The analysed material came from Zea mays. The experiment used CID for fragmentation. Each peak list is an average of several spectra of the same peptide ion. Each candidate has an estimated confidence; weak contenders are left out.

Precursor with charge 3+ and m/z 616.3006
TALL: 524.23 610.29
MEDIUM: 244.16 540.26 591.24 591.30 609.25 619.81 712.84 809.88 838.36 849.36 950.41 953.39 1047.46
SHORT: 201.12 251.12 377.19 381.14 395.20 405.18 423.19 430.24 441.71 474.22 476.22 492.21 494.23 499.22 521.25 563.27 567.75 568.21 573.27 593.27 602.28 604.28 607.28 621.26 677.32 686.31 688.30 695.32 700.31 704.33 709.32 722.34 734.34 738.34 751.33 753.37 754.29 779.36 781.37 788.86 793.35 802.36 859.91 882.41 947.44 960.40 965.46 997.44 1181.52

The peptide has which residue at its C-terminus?
Residue: lysine (K).

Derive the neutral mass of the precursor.
1845.880 Da. Working: subtract the proton mass 1.00728 from the m/z, then multiply by 3.

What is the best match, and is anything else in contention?
- EVGHADLKDEHWWPK (confidence 0.99)

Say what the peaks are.
244.16: y2, 430.24: y3, 753.37: y5, 377.19: y5^2, 882.41: y6, 441.71: y6^2, 997.44: y7, 499.22: y7^2, 563.27: y8^2, 619.81: y9^2, 677.32: y10^2, 712.84: y11^2, 781.37: y12^2, 521.25: y12^3, 809.88: y13^2, 540.26: y13^3, 573.27: y14^3, 423.19: b4, 494.23: b5, 609.25: b6, 722.34: b7, 965.46: b9, 709.32: b12^2, 802.36: b13^2, 405.18: b4-18, 476.22: b5-18, 591.24: b6-18, 704.33: b7-18, 947.44: b9-18, 474.22: b9-18^2, 607.28: b11-18^2, 700.31: b12-18^2, 793.35: b13-18^2, 201.12: a2, 395.20: a4, 610.29: precursor-18^3, 381.14: internal-GHAD, 568.21: internal-DEHW